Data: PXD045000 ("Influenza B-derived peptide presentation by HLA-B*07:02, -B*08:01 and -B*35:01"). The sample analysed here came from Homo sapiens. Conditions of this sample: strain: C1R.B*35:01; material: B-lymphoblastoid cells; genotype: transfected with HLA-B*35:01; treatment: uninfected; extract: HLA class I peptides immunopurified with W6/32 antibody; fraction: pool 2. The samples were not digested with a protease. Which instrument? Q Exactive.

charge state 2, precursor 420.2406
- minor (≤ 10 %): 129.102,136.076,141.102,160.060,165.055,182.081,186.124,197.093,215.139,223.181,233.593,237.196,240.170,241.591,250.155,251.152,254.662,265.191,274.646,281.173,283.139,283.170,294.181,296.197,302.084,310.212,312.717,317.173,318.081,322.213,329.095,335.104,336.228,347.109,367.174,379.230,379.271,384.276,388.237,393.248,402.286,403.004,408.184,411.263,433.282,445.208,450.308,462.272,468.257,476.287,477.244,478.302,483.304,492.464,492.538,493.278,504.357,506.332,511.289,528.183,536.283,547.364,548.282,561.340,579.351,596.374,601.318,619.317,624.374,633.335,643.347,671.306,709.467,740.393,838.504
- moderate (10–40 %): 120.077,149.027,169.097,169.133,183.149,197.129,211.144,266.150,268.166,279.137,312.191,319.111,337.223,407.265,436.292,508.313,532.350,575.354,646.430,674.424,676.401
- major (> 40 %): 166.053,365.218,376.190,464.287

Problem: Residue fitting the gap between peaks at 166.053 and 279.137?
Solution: The match is leucine or isoleucine (L/I): gap 113.084, residue mass 113.084.

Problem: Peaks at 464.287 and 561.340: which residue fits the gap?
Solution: Observed 97.053, residue mass 97.053, matched to proline (P).

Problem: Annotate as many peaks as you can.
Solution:
166.053 → y1 +M[Oxidation]
279.137 → y2 +L
376.190 → y3 +P
643.347 → y6 +APV
197.129 → b2 +VP
268.166 → b3 +A
365.218 → b4 +P
464.287 → b5 +V
561.340 → b6 +P
674.424 → b7 +L
215.139 → y2-CH4SO
312.191 → y3-CH4SO
411.263 → y4-CH4SO
508.313 → y5-CH4SO
579.351 → y6-CH4SO
676.401 → y7-CH4SO
250.155 → b3-H2O
169.133 → a2
240.170 → a3
337.223 → a4
436.292 → a5
646.430 → a7
388.237 → parent-CH4SO++
141.102 → int(PA-CO)
169.097 → int(PA)
183.149 → int(PL-CO)
211.144 → int(PL)
266.150 → int(PAP)
294.181 → int(PVP)
310.212 → int(VPL)
407.265 → int(PVPL)
462.272 → int(PAPVP)
575.354 → int(PAPVPL)

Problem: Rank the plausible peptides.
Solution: VPAPVPLM[Oxidation]
Certainty: 99%